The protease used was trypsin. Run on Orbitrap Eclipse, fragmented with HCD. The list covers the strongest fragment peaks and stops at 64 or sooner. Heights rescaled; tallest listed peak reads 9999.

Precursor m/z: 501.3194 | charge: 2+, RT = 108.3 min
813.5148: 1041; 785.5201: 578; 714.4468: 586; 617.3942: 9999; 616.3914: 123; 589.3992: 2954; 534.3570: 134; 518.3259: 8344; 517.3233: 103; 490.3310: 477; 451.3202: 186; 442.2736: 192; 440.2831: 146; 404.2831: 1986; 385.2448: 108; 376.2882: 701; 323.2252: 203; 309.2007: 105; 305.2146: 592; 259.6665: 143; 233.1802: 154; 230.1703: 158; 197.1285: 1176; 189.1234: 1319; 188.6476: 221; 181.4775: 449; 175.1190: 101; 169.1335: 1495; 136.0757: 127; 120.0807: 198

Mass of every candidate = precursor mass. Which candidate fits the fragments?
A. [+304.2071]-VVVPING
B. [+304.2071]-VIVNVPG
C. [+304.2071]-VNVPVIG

The peptide is [+304.2071]-VNVPVIG (C). The matched b and y ions number 1 for A, 1 for B and 7 for C.

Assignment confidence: probable
Ions assigned:
- VP-CO internal, 169.1335
- y_2, 189.1234
- VP internal, 197.1285
- intact tag, 305.2146
- a_1, 376.2882
- y_4, 385.2448
- b_1, 404.2831
- a_2, 490.3310
- b_2, 518.3259
- a_3, 589.3992
- b_3, 617.3942
- b_4, 714.4468
- a_5, 785.5201
- b_5, 813.5148